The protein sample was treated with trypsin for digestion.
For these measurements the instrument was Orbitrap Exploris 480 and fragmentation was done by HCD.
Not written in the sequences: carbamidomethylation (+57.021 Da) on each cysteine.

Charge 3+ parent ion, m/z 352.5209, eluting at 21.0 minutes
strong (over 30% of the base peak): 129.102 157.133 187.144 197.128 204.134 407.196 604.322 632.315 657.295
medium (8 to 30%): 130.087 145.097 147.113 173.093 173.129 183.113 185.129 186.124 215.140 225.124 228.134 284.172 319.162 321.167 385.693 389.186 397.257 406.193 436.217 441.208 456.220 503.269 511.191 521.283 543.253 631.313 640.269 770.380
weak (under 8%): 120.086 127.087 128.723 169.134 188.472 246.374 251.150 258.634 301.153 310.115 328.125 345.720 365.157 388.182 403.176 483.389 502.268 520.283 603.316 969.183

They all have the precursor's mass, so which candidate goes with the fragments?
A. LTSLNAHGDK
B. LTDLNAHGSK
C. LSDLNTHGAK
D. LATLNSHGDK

LATLNSHGDK, option D.

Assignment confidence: 98%
Interpreted peaks: 129.102 (y1-H2O); 130.087 (y1-NH3); 147.113 (y1); 157.133 (a2); 185.129 (b2); 301.153 (y3-H2O); 310.115 (internal-HGD); 319.162 (y3); 385.693 (y7^2); 436.217 (y8^2); 456.220 (y4); 543.253 (y5); 640.269 (y6-NH3); 657.295 (y6); 770.380 (y7)